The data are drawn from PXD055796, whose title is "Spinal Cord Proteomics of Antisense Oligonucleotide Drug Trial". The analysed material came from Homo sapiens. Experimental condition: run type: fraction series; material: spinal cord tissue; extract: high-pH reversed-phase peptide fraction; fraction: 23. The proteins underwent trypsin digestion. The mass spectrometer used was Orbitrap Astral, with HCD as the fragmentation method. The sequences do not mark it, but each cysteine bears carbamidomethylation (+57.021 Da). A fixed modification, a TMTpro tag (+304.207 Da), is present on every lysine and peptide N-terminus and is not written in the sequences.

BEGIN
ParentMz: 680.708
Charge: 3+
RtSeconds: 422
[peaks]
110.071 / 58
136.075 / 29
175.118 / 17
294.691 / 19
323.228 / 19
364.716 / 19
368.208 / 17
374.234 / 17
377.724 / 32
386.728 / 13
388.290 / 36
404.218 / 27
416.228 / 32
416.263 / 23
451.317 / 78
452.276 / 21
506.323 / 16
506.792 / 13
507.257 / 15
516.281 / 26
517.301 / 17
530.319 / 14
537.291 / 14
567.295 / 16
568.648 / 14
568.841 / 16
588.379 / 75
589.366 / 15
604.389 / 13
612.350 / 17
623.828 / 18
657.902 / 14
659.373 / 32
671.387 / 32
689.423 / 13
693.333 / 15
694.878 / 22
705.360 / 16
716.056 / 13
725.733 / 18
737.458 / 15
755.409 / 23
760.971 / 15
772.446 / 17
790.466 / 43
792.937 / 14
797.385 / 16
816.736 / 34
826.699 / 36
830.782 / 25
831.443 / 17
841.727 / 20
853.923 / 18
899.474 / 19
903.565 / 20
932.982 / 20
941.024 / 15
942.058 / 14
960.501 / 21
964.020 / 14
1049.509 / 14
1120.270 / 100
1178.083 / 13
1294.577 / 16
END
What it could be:
1. SPVTTLLECM[+15.9949]HK	very strong
Mods: oxidation on M10; Chemical formula: C76[13C]14H152N18[15N]4O26S2; Theoretical neutral mass: 2039.1041 Da; Backbone bonds with an ion: 6 of 11; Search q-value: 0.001; Protein: Double-stranded RNA-specific adenosine deaminase (ADAR, P55265); Taxon: Homo sapiens
Marked peaks: 451.317 -> y1 | 294.691 -> y2++ | 368.208 -> y3++ | 588.379 -> b3 | 689.423 -> b4 | 790.466 -> b5 | 831.443 -> y4-CH4SO | 772.446 -> b5-H2O | 659.373 -> precursor-CH4SO+++ | 110.071 -> immonium H